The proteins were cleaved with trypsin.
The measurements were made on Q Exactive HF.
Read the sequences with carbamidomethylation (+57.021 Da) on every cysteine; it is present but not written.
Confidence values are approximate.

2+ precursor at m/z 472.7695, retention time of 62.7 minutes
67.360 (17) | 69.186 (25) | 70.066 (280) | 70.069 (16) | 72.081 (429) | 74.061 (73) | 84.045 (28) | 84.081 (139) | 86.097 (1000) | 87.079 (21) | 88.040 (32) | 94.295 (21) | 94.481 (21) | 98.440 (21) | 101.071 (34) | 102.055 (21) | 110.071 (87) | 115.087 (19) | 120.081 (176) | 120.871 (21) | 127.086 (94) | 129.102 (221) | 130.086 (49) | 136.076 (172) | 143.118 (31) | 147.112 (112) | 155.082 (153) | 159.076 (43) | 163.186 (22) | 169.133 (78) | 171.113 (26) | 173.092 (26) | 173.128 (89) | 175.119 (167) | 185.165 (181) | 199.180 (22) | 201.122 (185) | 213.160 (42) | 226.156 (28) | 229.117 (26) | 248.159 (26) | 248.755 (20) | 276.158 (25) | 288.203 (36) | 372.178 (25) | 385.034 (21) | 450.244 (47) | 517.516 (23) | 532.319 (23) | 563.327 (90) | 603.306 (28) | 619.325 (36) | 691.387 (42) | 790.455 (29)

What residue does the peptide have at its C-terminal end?
R = arginine.

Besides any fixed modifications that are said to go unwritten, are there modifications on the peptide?
None.

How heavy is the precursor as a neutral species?
943.524 Da, the result of (m/z minus 1.00728) times 2.

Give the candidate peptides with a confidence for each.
{"GPVQLGFAR": "98%"}

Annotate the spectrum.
{"70.066": "immonium P", "72.081": "immonium V", "84.045": "immonium Q-NH3", "86.097": "immonium L/I", "101.071": "immonium Q", "120.081": "immonium F", "127.086": "a2", "143.118": "int. LG-CO", "155.082": "b2", "171.113": "int. LG", "175.119": "y1", "226.156": "a3", "450.244": "y4", "563.327": "y5", "691.387": "y6", "790.455": "y7"}